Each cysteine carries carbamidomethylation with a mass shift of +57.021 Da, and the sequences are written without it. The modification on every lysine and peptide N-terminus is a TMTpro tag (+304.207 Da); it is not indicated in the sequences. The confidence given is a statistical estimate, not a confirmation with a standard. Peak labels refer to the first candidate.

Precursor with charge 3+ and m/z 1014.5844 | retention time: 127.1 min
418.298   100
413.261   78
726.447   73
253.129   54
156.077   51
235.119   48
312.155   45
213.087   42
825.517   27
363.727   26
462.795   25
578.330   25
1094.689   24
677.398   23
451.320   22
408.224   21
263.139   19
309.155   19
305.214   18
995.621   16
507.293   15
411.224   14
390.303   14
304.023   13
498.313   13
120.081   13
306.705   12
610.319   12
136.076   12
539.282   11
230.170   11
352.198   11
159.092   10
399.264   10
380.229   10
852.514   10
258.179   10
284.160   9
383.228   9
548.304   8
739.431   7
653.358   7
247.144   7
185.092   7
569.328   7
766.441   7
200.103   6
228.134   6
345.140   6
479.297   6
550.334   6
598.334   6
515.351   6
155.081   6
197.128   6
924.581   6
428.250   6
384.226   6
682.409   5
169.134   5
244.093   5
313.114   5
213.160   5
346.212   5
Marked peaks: 418.298 (b1), 726.447 (b4), 253.129 (y2), 156.077 (y1), 235.119 (y2-18), 312.155 (internal VPD), 825.517 (b5), 578.330 (internal PPNVVA), 1094.689 (b8), 408.224 (internal PPNV), 309.155 (internal PPN), 305.214 (cleaved tag), 995.621 (b7), 507.293 (internal PPNVV), 411.224 (internal VPDV), 390.303 (a1), 120.081 (imm(F)), 610.319 (internal PDVVQA), 539.282 (internal PDVVQ), 352.198 (y3), 345.140 (internal TGAD), 598.334 (y5), 515.351 (b2), 924.581 (b6), 384.226 (internal NVVA), 244.093 (internal GAD), 346.212 (internal VFV)
Peptide: LPPNVVAVPDVVQAATGADILVFVVPH
Probability correct: 0.90
Other candidates: none
Modifications: only the fixed ones
Formula: C136[13C]7H230N32[15N]2O38
Calculated monoisotopic mass: 3040.7286 Da
Matched intensity: 58%
Backbone bonds with an ion: 11 of 26
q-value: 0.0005
Organism: Rattus norvegicus
Specificity: one end was not made by the enzyme

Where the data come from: Biological source: Rattus norvegicus. Protein cleavage by trypsin. Instrument = Q Exactive HF; fragmentation = HCD.